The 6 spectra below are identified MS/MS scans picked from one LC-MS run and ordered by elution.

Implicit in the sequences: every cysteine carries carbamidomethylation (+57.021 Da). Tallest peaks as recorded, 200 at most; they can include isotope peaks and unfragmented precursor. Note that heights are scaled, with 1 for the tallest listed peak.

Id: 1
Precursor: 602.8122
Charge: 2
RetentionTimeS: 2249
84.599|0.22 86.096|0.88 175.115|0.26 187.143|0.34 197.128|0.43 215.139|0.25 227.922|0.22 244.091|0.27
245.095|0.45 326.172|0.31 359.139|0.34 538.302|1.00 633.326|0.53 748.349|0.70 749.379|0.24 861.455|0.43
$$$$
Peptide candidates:
#1 ITELDASQTAR (confidence 0.90)
Calculated monoisotopic mass: 1203.6095 Da
Mass error: +0.3 ppm
Intensity explained: 56%
Measured neutral mass: 1203.610 Da
Assignments:
| m/z | ion |
|---|---|
| 86.096 | imm. L/I |
| 187.143 | a2 |
| 197.128 | b2-H2O |
| 215.139 | b2 |
| 326.172 | b3-H2O |
| 633.326 | y6 |
| 748.349 | y7 |
| 861.455 | y8 |

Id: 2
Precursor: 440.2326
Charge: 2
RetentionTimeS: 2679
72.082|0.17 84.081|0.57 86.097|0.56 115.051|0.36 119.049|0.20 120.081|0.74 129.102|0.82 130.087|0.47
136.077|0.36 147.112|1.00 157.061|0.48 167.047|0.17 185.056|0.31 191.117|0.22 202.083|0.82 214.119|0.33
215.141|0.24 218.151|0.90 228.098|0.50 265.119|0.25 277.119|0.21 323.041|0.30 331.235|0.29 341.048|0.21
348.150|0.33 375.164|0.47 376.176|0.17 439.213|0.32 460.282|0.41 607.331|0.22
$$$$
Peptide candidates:
#1 SNAFEIAK (confidence 0.99)
Calculated monoisotopic mass: 878.4498 Da
Mass error: +1.0 ppm
Intensity explained: 57%
Measured neutral mass: 878.451 Da
Assignments:
| m/z | ion |
|---|---|
| 84.081 | imm. K-NH3 |
| 86.097 | imm. L/I |
| 120.081 | imm. F |
| 129.102 | y1-H2O |
| 130.087 | y1-NH3 |
| 147.112 | y1 |
| 185.056 | b2-NH3 |
| 202.083 | b2 |
| 218.151 | y2 |
| 277.119 | internal FE |
| 331.235 | y3 |
| 460.282 | y4 |

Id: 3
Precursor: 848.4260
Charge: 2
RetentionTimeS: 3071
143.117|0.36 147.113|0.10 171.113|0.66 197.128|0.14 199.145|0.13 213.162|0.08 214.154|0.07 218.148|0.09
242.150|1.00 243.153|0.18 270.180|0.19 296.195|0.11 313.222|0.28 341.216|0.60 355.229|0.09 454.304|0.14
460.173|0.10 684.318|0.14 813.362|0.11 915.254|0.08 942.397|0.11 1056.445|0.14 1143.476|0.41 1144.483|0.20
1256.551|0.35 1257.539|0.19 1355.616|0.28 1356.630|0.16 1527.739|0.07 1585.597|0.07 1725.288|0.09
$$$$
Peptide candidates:
#1 VAAVVLSNEESSEYAK (confidence 0.99)
Calculated monoisotopic mass: 1694.8363 Da
Mass error: +0.7 ppm
Intensity explained: 83%
Measured neutral mass: 1694.837 Da
Assignments:
| m/z | ion |
|---|---|
| 143.117 | a2 |
| 147.113 | y1 |
| 171.113 | b2 |
| 199.145 | internal VV |
| 214.154 | a3 |
| 218.148 | y2 |
| 242.150 | b3 |
| 243.153 | b3 isotope |
| 270.180 | internal AVV |
| 313.222 | a4 |
| 341.216 | b4 |
| 684.318 | y6 |
| 813.362 | y7 |
| 942.397 | y8 |
| 1056.445 | y9 |
| 1143.476 | y10 |
| 1144.483 | y10 isotope |
| 1256.551 | y11 |
| 1355.616 | y12 |
| 1356.630 | y12 isotope |

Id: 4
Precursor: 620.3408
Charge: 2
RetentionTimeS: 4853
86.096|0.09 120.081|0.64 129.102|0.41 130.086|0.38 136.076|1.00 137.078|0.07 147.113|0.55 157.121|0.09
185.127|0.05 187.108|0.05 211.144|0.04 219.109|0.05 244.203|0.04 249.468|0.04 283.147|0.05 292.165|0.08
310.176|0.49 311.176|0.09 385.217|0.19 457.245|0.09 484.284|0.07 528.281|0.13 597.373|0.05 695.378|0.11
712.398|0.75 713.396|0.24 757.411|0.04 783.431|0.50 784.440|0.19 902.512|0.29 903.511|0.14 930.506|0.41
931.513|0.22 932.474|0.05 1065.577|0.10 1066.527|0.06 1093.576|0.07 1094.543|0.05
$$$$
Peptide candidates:
#1 RLDVLDAFYK (confidence 0.99)
Calculated monoisotopic mass: 1238.6659 Da
Mass error: +0.9 ppm
Intensity explained: 93%
Measured neutral mass: 1238.667 Da
Assignments:
| m/z | ion |
|---|---|
| 86.096 | imm. L/I |
| 120.081 | imm. F |
| 129.102 | y1-H2O |
| 130.086 | y1-NH3 |
| 136.076 | imm. Y |
| 137.078 | imm. Y isotope |
| 147.113 | y1 |
| 292.165 | y2-H2O |
| 310.176 | y2 |
| 311.176 | y2 isotope |
| 385.217 | b3 |
| 457.245 | y3 |
| 484.284 | b4 |
| 528.281 | y4 |
| 597.373 | b5 |
| 695.378 | b6-NH3 |
| 712.398 | b6 |
| 713.396 | b6 isotope |
| 783.431 | b7 |
| 784.440 | b7 isotope |
| 902.512 | a8 |
| 903.511 | a8 isotope |
| 930.506 | b8 |
| 931.513 | b8 isotope |
| 1065.577 | y9-H2O |
| 1066.527 | y9-NH3 |
| 1093.576 | b9 |

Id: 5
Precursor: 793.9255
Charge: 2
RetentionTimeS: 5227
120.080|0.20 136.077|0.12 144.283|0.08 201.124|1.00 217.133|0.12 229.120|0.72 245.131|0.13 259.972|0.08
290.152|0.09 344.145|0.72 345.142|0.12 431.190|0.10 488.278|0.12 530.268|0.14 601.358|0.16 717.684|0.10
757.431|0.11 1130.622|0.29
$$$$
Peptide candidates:
#1 DIDIPFEGVINNIK (confidence 0.90)
Calculated monoisotopic mass: 1585.8352 Da
Mass error: +0.8 ppm
Intensity explained: 75%
Measured neutral mass: 1585.836 Da
Assignments:
| m/z | ion |
|---|---|
| 120.080 | imm. F |
| 201.124 | a2 |
| 229.120 | b2 |
| 344.145 | b3 |
| 431.190 | internal PFEG |
| 488.278 | y4 |
| 601.358 | y5 |
| 1130.622 | y10 |

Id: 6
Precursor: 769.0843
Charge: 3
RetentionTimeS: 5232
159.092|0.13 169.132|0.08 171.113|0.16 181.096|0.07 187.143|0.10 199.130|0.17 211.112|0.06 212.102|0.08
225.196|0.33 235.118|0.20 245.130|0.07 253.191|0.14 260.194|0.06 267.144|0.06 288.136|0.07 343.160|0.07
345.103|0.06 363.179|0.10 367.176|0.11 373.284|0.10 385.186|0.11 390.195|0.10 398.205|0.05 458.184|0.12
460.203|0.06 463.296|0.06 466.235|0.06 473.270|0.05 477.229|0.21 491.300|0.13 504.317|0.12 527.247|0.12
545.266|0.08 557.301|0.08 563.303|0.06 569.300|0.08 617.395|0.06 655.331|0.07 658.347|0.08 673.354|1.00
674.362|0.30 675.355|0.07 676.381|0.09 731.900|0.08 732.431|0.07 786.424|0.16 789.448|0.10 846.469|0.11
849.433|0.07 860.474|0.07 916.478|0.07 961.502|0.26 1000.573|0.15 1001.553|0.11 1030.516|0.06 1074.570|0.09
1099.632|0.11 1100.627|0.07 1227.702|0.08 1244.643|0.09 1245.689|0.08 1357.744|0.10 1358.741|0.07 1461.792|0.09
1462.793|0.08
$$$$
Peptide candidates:
#1 GAFPTWLAPHQVTLIPVSNEK (confidence 0.90)
Calculated monoisotopic mass: 2304.2267 Da
Mass error: +1.9 ppm
Intensity explained: 41%
Measured neutral mass: 2304.231 Da
Assignments:
| m/z | ion |
|---|---|
| 159.092 | imm. W |
| 363.179 | internal PHQ |
| 367.176 | internal PTW-H2O |
| 385.186 | internal PTW |
| 390.195 | y3 |
| 398.205 | internal PVSN |
| 460.203 | y4-NH3 |
| 477.229 | y4 |
| 527.247 | internal PVSNE |
| 655.331 | y6-H2O |
| 673.354 | y6 |
| 674.362 | y6 isotope |
| 786.424 | y7 |
| 1000.573 | y9 |
| 1099.632 | y10 |
| 1100.627 | y10 isotope |
| 1227.702 | y11 |
| 1461.792 | y13 |
| 1462.793 | y13 isotope |

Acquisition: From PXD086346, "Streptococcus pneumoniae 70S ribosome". The biological material was derived from Streptococcus pneumoniae TIGR4. The sample: strain: TIGR4; material: purified 70S ribosome; extract: in-gel trypsin digest, three gel slices. The digestion used trypsin. Run on Q Exactive HF.